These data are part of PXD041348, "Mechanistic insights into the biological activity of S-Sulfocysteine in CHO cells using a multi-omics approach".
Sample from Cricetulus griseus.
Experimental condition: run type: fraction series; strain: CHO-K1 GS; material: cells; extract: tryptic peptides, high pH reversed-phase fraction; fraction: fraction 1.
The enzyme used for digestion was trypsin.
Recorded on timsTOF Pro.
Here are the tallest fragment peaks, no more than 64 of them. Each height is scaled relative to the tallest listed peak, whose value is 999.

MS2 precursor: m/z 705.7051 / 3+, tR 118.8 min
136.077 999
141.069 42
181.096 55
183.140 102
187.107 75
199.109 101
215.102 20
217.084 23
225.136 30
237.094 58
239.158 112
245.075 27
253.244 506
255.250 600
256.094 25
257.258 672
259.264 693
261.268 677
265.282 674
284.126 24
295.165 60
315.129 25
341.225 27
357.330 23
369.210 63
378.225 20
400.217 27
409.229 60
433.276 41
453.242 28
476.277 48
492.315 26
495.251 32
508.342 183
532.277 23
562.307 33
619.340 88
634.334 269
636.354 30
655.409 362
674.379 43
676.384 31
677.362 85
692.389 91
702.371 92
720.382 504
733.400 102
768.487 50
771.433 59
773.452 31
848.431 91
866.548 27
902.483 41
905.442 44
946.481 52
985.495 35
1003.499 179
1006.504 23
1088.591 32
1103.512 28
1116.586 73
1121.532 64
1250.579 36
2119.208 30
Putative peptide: [TMTpro]-DVDVDGTDEPIFGK[TMTpro] (prob. 90%)
Mods: a TMTpro tag on the N-terminus and a TMTpro tag on K14; Chemical formula: C81[13C]14H149N17[15N]4O32; Error: -4.4 ppm; Backbone bonds with an ion: 10 of 13; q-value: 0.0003; Precursor neutral mass: 2114.093 Da
Marked peaks:
mz,ion
433.276,y5(2+)
508.342,y2
634.334,b3
655.409,y3
733.400,b4
768.487,y4
848.431,b5
905.442,b6
1006.504,b7
1103.512,b8-18
1121.532,b8
1250.579,b9